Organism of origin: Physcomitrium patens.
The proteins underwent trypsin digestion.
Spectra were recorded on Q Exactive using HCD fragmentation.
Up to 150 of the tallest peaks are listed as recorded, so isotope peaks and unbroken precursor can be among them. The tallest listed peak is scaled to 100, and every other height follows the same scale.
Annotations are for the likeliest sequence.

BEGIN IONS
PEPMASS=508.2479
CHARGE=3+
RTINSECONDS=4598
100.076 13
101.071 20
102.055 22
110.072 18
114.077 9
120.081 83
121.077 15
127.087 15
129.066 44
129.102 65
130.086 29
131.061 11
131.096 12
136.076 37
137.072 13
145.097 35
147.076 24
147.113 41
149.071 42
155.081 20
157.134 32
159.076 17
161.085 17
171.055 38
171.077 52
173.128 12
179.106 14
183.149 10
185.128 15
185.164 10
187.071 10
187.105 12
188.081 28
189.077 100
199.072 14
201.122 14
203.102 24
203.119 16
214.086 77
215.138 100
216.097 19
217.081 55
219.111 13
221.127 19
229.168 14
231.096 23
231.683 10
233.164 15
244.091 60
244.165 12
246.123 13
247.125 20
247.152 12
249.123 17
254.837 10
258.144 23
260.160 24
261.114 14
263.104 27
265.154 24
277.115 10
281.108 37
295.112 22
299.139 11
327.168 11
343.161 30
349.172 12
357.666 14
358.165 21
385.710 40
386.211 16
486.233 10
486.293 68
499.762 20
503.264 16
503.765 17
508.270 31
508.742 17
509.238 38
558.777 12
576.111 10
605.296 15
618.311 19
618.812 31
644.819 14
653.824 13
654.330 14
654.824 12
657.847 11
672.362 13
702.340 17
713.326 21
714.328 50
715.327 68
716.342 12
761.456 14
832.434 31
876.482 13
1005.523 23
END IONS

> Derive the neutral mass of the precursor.
Taking the proton mass 1.00728 off the m/z and then multiplying by 3 gives 1521.722 Da.

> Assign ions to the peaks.
F immonium 120.081
y4 486.293
y1-H2O 129.102
b2 217.081
y1 147.113
y1-NH3 130.086
y8 1005.523
y2-H2O 258.144
E immonium 102.055
y10²⁺ 618.311
y8²⁺ iso1 503.765
y12-H2O²⁺ 702.340
y8²⁺ 503.264
y11²⁺ iso1 654.330
y11-H2O²⁺ 644.819
b2-H2O 199.072
y6 761.456
y7 876.482
y11²⁺ 653.824
y9-H2O²⁺ 558.777

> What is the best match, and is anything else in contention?
TDATEEDFKPIEK
Certainty: almost certain

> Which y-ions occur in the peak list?
y1, y4, y6, y7, y8, y10 and y11.